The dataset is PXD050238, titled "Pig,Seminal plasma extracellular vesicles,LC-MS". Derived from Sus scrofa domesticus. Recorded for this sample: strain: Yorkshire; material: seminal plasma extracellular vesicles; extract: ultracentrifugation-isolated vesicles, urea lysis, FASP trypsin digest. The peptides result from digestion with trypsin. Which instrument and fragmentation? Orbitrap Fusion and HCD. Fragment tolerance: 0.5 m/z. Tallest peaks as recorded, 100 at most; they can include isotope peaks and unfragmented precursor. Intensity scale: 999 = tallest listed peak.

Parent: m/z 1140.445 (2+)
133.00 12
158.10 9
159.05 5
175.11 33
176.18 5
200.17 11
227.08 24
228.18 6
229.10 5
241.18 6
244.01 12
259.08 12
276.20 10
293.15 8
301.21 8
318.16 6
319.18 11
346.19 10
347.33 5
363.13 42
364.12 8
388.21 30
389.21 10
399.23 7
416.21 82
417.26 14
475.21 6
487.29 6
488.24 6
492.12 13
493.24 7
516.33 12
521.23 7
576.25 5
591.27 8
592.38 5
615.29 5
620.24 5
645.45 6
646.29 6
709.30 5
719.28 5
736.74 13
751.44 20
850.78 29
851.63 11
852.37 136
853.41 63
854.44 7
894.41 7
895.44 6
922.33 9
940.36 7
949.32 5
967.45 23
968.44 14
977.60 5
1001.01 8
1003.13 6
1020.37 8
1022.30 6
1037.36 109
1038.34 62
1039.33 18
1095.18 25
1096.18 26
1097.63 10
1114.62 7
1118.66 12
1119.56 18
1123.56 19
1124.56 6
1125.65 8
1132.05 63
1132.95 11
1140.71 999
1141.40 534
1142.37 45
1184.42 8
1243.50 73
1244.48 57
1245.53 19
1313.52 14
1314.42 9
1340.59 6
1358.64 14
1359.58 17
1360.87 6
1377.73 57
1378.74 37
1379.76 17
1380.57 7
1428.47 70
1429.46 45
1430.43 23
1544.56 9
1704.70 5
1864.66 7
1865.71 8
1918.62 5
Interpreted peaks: 175.11 -> y1 +R; 276.20 -> y2 +T; 363.13 -> y3 +S; 492.12 -> y4 +E; 591.27 -> y5 +V; 751.44 -> y6 +C(cam); 852.37 -> y7 +T; 967.45 -> y8 +D; 1243.50 -> y10 +FE; 1358.64 -> y11 +D; 1544.56 -> y12 +W; 1704.70 -> y13 +C(cam); 1864.66 -> y14 +C(cam); 244.01 -> b2 +SR; 301.21 -> b3 +G; 416.21 -> b4 +D; 576.25 -> b5 +C(cam); 922.33 -> b7 +C(cam)W; 1037.36 -> b8 +D; 1184.42 -> b9 +F; 1313.52 -> b10 +E; 1428.47 -> b11 +D; 158.10 -> y1-NH3; 259.08 -> y2-NH3; 346.19 -> y3-NH3; 475.21 -> y4-NH3; 949.32 -> y8-H2O; 1340.59 -> y11-H2O; 227.08 -> b2-NH3; 399.23 -> b4-NH3; 719.28 -> b6-NH3; 1020.37 -> b8-NH3; 388.21 -> a4; 894.41 -> a7; 364.12 -> y3 13C; 417.26 -> b4 13C; 853.41 -> y7 13C; 968.44 -> y8 13C; 1038.34 -> b8 13C; 1244.48 -> y10 13C; 1314.42 -> b10 13C; 1429.46 -> b11 13C; 1865.71 -> y14 13C
Assignment: SRGDC(cam)C(cam)WDFEDTC(cam)VESTR
Confidence in the match: confident
Calculated mass: 2278.8678 Da; Share of listed intensity explained: 33%; Cleavages seen: 16 of 17; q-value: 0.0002; Precursor neutral mass: 2278.875 Da; Order not fixed by the main ion series: S1-R2